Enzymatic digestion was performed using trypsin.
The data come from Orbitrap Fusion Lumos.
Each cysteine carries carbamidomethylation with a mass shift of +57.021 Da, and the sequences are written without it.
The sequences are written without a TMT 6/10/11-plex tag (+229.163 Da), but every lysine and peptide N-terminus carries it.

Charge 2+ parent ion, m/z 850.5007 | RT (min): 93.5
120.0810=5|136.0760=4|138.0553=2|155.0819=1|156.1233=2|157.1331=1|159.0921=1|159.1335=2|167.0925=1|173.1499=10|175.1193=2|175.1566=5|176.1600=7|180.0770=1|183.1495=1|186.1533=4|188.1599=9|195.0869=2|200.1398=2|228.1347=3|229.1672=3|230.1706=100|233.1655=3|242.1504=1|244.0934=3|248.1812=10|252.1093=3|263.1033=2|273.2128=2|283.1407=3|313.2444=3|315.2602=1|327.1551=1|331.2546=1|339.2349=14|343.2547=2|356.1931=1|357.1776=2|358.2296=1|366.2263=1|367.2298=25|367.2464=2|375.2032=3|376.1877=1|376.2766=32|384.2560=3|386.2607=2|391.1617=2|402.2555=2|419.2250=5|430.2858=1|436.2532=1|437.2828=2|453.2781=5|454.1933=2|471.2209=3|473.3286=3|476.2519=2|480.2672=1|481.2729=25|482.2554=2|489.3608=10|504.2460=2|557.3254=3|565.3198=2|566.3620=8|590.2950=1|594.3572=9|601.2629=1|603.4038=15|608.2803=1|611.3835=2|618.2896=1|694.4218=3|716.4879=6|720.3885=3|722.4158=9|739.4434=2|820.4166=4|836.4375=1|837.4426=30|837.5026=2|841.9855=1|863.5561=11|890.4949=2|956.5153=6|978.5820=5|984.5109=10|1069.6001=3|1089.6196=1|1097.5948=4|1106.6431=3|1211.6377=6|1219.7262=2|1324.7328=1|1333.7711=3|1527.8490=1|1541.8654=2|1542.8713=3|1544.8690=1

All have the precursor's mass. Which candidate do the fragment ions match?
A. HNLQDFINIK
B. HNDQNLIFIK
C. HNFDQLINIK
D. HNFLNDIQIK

A: HNLQDFINIK. Matched b and y ion counts: 19 for A, 9 for B, 12 for C and 8 for D.

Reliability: 0.99
Ions assigned: y1+ +K (376.2766); y2+ +I (489.3608); y3+ +N (603.4038); y4+ +I (716.4879); y5+ +F (863.5561); y6+ +D (978.5820); y7+ +Q (1106.6431); y8+ +L (1219.7262); y9+ +N (1333.7711); b1+ +H (367.2298); b2+ +N (481.2729); b3+ +L (594.3572); b4+ +Q (722.4158); b5+ +D (837.4426); b5++ (419.2250); b6+ +F (984.5109); b7+ +I (1097.5948); b8+ +N (1211.6377); b9+ +I (1324.7328); y7-NH3+ (1089.6196); b5-NH3+ (820.4166); a1+ (339.2349); a2+ (453.2781); a3+ (566.3620); a4+ (694.4218); a6+ (956.5153); a7+ (1069.6001); prec-NH3++ (841.9855); internal NL-CO (200.1398); internal NL (228.1347); internal LQ (242.1504); internal QD (244.0934); internal DF (263.1033); internal NLQ (356.1931); internal LQD (357.1776); internal FIN (375.2032); internal DFI (376.1877); internal QDF (391.1617); internal NLQD (471.2209); internal LQDF (504.2460); immonium F (120.0810); whole tag (230.1706)